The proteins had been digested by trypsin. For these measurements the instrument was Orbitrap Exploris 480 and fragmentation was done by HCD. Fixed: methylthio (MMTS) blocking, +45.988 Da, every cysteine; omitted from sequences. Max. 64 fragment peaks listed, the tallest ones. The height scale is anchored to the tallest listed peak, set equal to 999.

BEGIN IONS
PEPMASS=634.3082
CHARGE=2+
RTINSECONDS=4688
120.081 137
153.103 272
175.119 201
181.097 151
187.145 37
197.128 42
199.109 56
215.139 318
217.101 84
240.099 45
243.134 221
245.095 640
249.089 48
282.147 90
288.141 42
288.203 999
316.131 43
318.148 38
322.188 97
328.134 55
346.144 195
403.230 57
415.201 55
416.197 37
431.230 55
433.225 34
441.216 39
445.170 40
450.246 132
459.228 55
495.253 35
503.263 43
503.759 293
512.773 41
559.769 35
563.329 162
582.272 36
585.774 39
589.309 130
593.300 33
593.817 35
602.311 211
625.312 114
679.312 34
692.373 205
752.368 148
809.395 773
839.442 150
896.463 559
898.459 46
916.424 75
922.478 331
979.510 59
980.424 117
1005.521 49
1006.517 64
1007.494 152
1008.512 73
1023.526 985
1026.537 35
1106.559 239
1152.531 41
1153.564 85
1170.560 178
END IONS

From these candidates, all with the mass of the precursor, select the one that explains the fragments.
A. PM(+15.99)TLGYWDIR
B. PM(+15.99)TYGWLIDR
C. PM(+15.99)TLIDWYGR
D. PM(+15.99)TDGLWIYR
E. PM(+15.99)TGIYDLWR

Answer: A, PM(+15.99)TLGYWDIR. Looking at matched b and y ions, we get 14 for A, 8 for B, 9 for C, 7 for D and 11 for E.

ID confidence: highly likely, 90%
Identified fragments:
288.20	y2
1023.53	y8
809.40	y6
245.10	b2
922.48	y7
215.14	internal TL
1106.56	y9-64
602.31	parent-64^2
175.12	y1
346.14	b3
1170.56	y9
181.10	b2-64
752.37	y5
589.31	y4
980.42	b8
625.31	parent-18^2
282.15	b3-64
217.10	a2
916.42	b8-64
403.23	y3
431.23	a4
415.20	internal WDI
459.23	b4
328.13	b3-18
1005.52	y8-18
249.09	internal M(+15.99)T
503.26	y8-18^2
197.13	internal TL-18
441.22	b4-18
318.15	a3
187.15	internal TL-28
679.31	b6
Looks chimeric with: LEQGFELQFR, 2+, precursor 633.83. Ions: b2 243.13, y2 322.19, y3 450.25, y4 563.33, y5 692.37, y6 839.44, y7 896.46, y9 1153.56